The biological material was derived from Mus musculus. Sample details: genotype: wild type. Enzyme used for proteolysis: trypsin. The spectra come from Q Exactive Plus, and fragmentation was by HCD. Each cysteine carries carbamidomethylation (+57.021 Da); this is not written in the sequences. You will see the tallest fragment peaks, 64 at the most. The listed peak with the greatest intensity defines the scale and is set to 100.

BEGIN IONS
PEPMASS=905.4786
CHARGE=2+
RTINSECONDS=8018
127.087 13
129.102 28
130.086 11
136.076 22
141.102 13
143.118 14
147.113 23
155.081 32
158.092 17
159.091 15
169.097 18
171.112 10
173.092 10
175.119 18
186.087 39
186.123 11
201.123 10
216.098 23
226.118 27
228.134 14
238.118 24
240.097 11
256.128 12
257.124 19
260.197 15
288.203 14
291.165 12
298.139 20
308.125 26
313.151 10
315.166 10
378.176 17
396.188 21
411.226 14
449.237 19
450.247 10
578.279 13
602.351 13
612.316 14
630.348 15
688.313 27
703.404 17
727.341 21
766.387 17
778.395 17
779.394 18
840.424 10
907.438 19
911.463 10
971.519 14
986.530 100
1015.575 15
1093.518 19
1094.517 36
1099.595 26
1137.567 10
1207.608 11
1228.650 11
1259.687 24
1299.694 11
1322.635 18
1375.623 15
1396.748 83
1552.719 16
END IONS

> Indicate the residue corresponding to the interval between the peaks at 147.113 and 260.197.
The step is 113.084; leucine or isoleucine (L/I) has residue mass 113.084 and matches it.

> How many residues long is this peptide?
The peptide has 17 residues.

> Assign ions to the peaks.
y1 +K (147.113), y2 +L (260.197), y5 +NID (602.351), y6 +T (703.404), y8 +PW (986.530), y10 +EL (1228.650), y11 +A (1299.694), y12 +P (1396.748), b2 +GP (155.081), b3 +A (226.118), b4 +S (313.151), b13 (1322.635), y1-H2O (129.102), y1-NH3 (130.086), b5-H2O (396.188), a2 (127.087), internal PAS-H2O (238.118), internal PAS (256.128), internal PAE (298.139), internal PAEL (411.226), internal PWTNI (612.316), internal PWTNID (727.341), Imm-W (159.091)

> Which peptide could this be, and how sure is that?
GPASTPAELPWTNIDLK
ID confidence: 90%

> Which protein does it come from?
Tectonin beta-propeller repeat-containing protein 1 (Tecpr1, Q80VP0), residues 482 to 498.

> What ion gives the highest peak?
The peak at m/z 986.530 is y8: the last 8 residues (PWTNIDLK), charge 1+.